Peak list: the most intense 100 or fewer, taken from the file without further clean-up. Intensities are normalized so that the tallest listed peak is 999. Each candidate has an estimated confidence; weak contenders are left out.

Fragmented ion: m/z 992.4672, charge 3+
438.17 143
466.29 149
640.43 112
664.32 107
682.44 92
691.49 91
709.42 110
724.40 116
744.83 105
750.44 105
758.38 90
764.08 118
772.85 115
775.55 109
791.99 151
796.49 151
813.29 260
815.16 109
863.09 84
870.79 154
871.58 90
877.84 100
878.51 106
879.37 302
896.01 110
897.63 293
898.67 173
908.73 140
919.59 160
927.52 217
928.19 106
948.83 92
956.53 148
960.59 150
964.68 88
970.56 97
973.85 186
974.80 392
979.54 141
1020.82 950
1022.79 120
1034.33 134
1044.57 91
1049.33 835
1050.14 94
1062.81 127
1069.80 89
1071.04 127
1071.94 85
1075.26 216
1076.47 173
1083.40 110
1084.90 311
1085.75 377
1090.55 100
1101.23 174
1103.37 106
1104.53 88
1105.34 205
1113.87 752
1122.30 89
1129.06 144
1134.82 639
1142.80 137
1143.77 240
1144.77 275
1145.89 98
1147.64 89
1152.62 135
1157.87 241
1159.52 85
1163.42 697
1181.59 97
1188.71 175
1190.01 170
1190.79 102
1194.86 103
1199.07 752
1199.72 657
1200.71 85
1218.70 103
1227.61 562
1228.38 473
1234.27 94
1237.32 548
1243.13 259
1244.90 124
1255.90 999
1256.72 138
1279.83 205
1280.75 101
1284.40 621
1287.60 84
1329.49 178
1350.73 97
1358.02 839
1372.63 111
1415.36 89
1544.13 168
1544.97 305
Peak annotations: y6 (724.40), y16^2 (927.52), y18^2 +GE (1020.82), y19^2 +E (1084.90), y20^2 +V (1134.82), y21^2 +E (1199.07), y22^2 +I (1255.90), y24^2 +GF (1358.02), b4 (466.29), b25^2 (1415.36)
Plausible peptides:
1) [Carbamidomethyl]-GFGFIEVEGENDVFVHFSAINQDGYK (prob. 75%)
2) GFGFIEVEGE[Carbamidomethyl]NDVFVHFSAINQDGYK (prob. 10%)
Protein's organism: Staphylococcus aureus

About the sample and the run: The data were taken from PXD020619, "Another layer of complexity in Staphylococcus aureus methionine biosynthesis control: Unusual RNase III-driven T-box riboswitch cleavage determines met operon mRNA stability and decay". Sample species: Staphylococcus aureus subsp. aureus str. Newman. Digestion of the proteins employed trypsin. Frag. method: CID. The fragment scans are low resolution (about ±0.5 m/z).